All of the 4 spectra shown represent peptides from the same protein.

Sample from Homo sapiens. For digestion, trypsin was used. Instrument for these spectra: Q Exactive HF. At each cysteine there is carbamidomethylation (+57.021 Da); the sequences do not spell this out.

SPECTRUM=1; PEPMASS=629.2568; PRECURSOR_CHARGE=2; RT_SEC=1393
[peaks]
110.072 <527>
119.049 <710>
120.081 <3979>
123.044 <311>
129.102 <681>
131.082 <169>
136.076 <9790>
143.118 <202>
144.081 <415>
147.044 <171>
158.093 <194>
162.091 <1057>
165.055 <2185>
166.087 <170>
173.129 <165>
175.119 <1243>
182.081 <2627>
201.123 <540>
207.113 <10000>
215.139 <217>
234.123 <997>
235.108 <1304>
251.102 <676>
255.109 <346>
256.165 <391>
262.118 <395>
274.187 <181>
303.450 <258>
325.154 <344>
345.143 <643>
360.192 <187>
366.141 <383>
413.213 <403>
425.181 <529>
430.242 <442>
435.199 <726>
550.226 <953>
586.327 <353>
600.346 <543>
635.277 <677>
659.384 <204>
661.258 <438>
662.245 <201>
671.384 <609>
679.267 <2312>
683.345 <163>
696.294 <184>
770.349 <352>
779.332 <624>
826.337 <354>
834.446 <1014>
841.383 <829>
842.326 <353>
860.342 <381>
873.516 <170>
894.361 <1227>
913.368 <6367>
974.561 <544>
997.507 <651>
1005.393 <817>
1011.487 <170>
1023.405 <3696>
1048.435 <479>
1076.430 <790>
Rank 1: SFEDRYDYY [0.99]
Ion assignments:
120.081: F immonium
136.076: Y immonium
182.081: y1
207.113: a2
235.108: b2
345.143: y2
435.199: internal DRY
550.226: internal DRYD
635.277: b5
779.332: y5
894.361: y6
913.368: b7
1005.393: y7-H2O
1023.405: y7
1048.435: a8
1076.430: b8

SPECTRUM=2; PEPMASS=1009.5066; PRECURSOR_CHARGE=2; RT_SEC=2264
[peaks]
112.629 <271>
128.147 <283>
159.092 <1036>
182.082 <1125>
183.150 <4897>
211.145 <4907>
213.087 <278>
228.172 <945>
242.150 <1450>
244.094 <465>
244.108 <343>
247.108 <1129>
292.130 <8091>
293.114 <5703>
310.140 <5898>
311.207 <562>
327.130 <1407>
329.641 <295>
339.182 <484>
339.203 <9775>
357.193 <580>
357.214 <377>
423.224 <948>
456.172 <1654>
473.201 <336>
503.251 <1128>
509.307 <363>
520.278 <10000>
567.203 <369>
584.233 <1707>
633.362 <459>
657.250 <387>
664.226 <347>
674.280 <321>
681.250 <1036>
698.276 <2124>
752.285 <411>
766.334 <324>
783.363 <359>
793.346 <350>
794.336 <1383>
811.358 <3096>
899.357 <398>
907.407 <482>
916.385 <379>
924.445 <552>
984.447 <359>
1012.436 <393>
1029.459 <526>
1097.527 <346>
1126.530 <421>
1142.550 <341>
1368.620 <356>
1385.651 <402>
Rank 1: FAPDNEQNILWGLPLQY [0.99]
Ion assignments:
159.092: W immonium
182.082: y1
292.130: y2-H2O
293.114: y2-NH3
310.140: y2
327.130: internal PDN
339.203: internal PLQ
357.193: internal LWG
423.224: y3
456.172: internal PDNE
503.251: y4-NH3
520.278: y4
584.233: internal PDNEQ
633.362: y5
657.250: b6-NH3
674.280: b6
698.276: internal PDNEQN
899.357: b8-NH3
916.385: b8
1012.436: b9-NH3
1029.459: b9
1142.550: b10
1368.620: b12-NH3
1385.651: b12

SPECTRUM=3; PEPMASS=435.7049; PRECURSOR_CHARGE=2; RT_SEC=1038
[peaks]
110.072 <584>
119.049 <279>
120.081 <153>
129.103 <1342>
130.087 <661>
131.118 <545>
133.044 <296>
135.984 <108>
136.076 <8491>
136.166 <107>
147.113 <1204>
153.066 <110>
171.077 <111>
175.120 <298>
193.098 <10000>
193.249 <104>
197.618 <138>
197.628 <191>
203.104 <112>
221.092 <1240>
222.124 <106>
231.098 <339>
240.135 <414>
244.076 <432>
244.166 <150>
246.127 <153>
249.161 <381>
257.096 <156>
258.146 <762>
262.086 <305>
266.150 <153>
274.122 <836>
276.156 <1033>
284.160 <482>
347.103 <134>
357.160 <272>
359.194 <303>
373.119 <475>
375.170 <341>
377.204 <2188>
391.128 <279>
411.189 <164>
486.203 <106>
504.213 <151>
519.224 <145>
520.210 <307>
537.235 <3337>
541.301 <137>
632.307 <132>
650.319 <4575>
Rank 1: GYLCTEK [0.99]
Ion assignments:
129.103: y1-H2O
130.087: y1-NH3
133.044: C(cam) immonium
136.076: Y immonium
147.113: y1
193.098: a2
203.104: internal TE-CO
221.092: b2
231.098: internal TE
244.076: internal CT-H2O
246.127: internal LC-CO
258.146: y2-H2O
262.086: internal CT
274.122: internal LC
276.156: y2
357.160: internal LCT-H2O
359.194: y3-H2O
373.119: internal CTE-H2O
375.170: internal LCT
377.204: y3
391.128: internal CTE
504.213: internal LCTE
519.224: y4-H2O
520.210: y4-NH3
537.235: y4
632.307: y5-H2O
650.319: y5

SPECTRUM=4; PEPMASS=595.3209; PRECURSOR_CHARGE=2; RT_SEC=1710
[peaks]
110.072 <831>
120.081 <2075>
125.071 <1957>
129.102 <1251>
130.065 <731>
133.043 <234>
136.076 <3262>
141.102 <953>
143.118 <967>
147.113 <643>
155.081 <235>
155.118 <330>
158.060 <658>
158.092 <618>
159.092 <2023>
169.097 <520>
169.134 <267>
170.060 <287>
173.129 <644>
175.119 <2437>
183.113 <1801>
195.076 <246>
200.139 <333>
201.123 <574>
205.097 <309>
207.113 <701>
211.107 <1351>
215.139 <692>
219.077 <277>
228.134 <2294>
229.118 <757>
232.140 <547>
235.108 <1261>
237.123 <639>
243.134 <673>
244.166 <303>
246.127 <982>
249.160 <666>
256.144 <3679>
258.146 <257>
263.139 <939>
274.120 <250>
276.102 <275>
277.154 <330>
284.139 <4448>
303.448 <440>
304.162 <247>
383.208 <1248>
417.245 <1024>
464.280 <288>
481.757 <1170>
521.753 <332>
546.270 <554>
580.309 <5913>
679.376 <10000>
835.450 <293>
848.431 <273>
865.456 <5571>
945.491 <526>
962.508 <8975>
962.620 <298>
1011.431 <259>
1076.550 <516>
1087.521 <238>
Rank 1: INPWVYLER [0.99]
Ion assignments:
136.076: Y immonium
158.092: y1-NH3
159.092: W immonium
175.119: y1
200.139: a2
211.107: b2-NH3
215.139: internal LE-CO
228.134: b2
243.134: internal LE
249.160: internal YL-CO
256.144: internal PW-CO
263.139: internal VY
277.154: internal YL
284.139: internal PW
304.162: y2
383.208: internal PWV
417.245: y3
481.757: y7++
546.270: internal PWVY
580.309: y4
679.376: y5
848.431: y6-NH3
865.456: y6
945.491: y7-NH3
962.508: y7
1076.550: y8

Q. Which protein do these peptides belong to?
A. Protein LEG1 homolog (LEG1, Q6P5S2).

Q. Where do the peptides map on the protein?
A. INPWVYLER (52-60), FAPDNEQNILWGLPLQY (78-94), SFEDRYDYY (221-229), GYLCTEK (305-311).

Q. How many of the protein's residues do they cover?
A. covered=42; length=330 residues; coverage=13%